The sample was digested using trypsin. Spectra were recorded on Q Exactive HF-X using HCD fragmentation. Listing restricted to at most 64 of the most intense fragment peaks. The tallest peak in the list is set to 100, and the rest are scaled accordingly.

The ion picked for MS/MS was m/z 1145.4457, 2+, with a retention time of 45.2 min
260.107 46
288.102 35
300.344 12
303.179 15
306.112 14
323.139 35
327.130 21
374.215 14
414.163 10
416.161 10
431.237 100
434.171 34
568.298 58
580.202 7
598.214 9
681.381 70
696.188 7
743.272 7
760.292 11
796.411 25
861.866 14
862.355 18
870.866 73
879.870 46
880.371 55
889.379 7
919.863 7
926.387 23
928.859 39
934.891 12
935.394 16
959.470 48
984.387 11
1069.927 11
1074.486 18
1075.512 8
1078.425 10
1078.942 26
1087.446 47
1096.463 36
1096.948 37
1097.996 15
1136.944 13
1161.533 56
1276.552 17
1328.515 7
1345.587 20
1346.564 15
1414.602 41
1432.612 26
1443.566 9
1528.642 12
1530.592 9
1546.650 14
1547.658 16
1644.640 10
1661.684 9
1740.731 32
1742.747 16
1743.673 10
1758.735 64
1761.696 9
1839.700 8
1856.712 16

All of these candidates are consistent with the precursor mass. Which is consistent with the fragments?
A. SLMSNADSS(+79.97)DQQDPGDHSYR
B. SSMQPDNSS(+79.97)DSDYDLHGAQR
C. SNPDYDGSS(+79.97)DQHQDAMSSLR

B

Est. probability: 95%
Peak labels:
ion	m/z
y4	431.237
y6	681.381
y16-H3PO4	1758.735
y5	568.298
y10	1161.533
y16-H3PO4 2+ M+1	880.371
y8	959.470
y16-H3PO4 2+	879.870
internal MQ	260.107
y16 2+	928.859
prec-H3PO4 2+	1096.463
b3-H2O	288.102
b4	434.171
y13-H3PO4	1432.612
y7	796.411
internal PDN	327.130
y12-H3PO4	1345.587
y9	1074.486
y11	1276.552
y16	1856.712
y14-H3PO4 M+1	1547.658
y2	303.179
y3	374.215
y14-H3PO4	1546.650
b3	306.112
prec-NH3 2+	1136.944
b7	760.292
y17-NH3 2+	984.387
b4-H2O	416.161
internal PDNS	414.163
y14	1644.640
y12	1443.566
y15-H3PO4	1661.684
y13	1530.592
y16-NH3	1839.700
y16-H2O 2+	919.863
b7-NH3	743.272
internal PDNSS(+79.97)D	696.188